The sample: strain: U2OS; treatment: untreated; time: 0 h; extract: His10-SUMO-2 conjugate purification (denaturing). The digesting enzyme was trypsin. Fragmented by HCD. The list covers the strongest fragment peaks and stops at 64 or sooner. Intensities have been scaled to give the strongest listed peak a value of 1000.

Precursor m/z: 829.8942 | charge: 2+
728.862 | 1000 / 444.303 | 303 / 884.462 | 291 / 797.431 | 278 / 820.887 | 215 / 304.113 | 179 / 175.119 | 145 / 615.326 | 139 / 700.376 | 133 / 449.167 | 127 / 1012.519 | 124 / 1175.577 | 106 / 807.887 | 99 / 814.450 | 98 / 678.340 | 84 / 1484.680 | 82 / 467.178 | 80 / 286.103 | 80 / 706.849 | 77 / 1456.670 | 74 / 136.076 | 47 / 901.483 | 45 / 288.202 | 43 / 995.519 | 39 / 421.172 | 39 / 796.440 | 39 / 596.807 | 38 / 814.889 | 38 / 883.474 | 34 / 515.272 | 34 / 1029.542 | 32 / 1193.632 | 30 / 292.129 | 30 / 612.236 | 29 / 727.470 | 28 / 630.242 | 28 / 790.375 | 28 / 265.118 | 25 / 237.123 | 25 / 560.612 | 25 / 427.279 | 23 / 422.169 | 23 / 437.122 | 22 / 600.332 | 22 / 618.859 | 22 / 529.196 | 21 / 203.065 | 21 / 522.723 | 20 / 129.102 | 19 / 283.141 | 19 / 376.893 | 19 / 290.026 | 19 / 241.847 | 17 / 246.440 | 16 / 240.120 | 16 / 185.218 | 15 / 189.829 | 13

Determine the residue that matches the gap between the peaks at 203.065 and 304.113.
Taking the difference yields 101.048, in agreement with threonine (T), residue mass 101.048.

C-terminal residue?
Arginine, i.e. R.

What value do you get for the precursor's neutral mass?
1657.774 Da, the result of (m/z minus 1.00728) times 2.

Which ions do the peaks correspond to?
175.119 -> y1 +R | 288.202 -> y2 +I | 444.303 -> y3 +R | 814.450 -> y7 | 901.483 -> y8 +S | 1029.542 -> y9 +Q | 515.272 -> y9++ | 596.807 -> y10++ +Y | 678.340 -> y11++ +Y | 728.862 -> y12++ +T | 203.065 -> b2 +SD | 304.113 -> b3 +T | 467.178 -> b4 +Y | 630.242 -> b5 +Y | 1484.680 -> b13 | 427.279 -> y3-NH3 | 700.376 -> y6-NH3 | 796.440 -> y7-H2O | 797.431 -> y7-NH3 | 883.474 -> y8-H2O | 884.462 -> y8-NH3 | 1012.519 -> y9-NH3 | 1175.577 -> y10-NH3 | 286.103 -> b3-H2O | 449.167 -> b4-H2O | 612.236 -> b5-H2O | 1456.670 -> a13 | 820.887 -> p-H2O++ | 237.123 -> internal TY-CO | 265.118 -> internal TY | 292.129 -> internal YQ | 136.076 -> imm(Y)

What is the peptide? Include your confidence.
SDTYYQSPTGDRIR (very high, 99%)

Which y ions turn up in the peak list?
y1, y2, y3, y7, y8, y9, y10, y11 and y12.

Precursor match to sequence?
Error +2.6 ppm vs. calculated m/z 829.8921.

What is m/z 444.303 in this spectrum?
The signal at m/z 444.303 corresponds to y3, namely the last 3 residues (RIR), charge 1+.

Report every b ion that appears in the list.
b2, b3, b4, b5 and b13.